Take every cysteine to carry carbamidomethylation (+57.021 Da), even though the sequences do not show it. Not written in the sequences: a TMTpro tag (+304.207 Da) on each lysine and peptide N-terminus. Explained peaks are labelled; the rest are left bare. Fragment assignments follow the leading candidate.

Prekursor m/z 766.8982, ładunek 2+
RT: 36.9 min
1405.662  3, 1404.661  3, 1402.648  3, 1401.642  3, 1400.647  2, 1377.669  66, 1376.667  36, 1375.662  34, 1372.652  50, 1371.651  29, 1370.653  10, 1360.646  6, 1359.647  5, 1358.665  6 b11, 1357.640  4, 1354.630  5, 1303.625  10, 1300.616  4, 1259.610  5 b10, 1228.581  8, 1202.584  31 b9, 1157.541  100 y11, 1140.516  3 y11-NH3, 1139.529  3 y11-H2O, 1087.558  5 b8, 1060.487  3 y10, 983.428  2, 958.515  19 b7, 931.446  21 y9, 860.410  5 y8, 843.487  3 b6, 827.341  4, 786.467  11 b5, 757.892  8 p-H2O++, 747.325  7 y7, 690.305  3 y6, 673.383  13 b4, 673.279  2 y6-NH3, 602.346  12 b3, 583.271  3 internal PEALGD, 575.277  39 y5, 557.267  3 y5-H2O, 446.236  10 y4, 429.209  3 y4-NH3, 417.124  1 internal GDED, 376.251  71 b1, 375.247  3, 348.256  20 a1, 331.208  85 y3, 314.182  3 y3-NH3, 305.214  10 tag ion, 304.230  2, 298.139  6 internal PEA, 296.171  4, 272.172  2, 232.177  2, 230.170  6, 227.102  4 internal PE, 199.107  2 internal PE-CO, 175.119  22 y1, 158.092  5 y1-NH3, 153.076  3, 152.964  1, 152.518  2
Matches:
- APEALGDEDGVR - 99%
Formula: C58[13C]7H106N16[15N]2O24 | Calculated monoisotopic mass: 1531.7803 Da | Bond coverage: 11 of 11 | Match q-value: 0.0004 | From protein: Josephin-2 (Josd2, Q9CR30) | Position in protein: 145-156 | Taxon: Mus musculus | Neutral mass: 1531.782 Da

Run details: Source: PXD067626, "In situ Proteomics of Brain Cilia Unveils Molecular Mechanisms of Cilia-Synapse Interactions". Sample origin: Mus musculus. Recorded for this sample: extract: streptavidin-enriched biotinylated proteins; fraction: fraction 1. Proteins were subjected to digestion with trypsin. Dissociation method: HCD.